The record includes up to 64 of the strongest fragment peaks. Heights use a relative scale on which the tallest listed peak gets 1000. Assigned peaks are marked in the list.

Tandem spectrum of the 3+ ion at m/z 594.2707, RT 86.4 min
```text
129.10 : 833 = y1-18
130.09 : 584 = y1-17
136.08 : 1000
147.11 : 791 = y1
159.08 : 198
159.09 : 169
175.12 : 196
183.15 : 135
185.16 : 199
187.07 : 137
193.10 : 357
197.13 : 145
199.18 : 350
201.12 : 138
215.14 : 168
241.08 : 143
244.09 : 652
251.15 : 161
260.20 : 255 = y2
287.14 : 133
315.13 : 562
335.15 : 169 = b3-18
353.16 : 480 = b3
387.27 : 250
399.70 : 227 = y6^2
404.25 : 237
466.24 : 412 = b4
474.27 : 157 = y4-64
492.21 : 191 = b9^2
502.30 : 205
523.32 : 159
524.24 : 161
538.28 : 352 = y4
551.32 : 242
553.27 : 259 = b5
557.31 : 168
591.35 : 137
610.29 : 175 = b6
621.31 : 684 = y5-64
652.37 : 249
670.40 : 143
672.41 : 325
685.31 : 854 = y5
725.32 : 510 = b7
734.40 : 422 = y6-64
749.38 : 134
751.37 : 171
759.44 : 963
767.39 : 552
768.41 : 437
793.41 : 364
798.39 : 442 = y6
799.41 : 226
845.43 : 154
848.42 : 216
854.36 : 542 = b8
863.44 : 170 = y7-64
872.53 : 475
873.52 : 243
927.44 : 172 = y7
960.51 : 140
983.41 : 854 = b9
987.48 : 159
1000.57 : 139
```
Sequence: SQHLSGDEEIM[+15.9949]MM[+15.9949]LK, probability 0.50; or SQHLSGDEEIM[+15.9949]M[+15.9949]MLK, probability 0.40
Localization is not certain.
Taxon: Saccharomyces cerevisiae; Observed mass: 1779.790 Da
Looks chimeric with: TKIEDGFGYDTFGTVK, charge 3, m/z 593.29; its peaks: y4 = 404.25 | y5 = 551.32 | y6 = 652.37 | y7 = 767.39 | b8 = 848.42 | y9 = 987.48

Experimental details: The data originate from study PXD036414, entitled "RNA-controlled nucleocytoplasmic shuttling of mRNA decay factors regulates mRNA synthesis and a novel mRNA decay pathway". Sample from Saccharomyces cerevisiae. Sample details: treatment: anti-FLAG pull-down (bait Xrn1-FLAG); extract: SDS-PAGE in-gel tryptic digest. Digestion: trypsin. Instrument used: Q Exactive. Fragmentation used: HCD.